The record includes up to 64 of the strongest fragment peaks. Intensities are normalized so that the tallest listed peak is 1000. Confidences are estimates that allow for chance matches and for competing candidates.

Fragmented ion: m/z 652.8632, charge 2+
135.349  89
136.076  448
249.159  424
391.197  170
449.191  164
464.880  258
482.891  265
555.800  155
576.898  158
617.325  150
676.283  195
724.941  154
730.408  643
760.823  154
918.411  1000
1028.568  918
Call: LYNAILEVQNK (confidence 90%)
Chemical formula: C59H97N15O18; Calculated monoisotopic mass: 1303.7136 Da; Error: -1.3 ppm; Neutral mass: 1303.712 Da
Labelled peaks:
  1028.568 y9
  730.408 y6
  136.076 Y immonium
  249.159 a2
  391.197 b3
  617.325 y5

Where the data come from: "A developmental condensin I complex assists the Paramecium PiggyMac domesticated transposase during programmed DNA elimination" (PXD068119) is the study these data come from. Sample from Paramecium tetraurelia. The study asks how the Paramecium PiggyMac (Pgm) domesticated transposase and its PgmL partners are targeted during programmed DNA elimination. Proximity labelling proteomes of Pgm and PgmL4a revealed condensin I subunits, and immunoprecipitations of a developmental condensin tested its physical links to the cleavage machinery. Protein cleavage by trypsin. Source instrument: timsTOF Pro 2.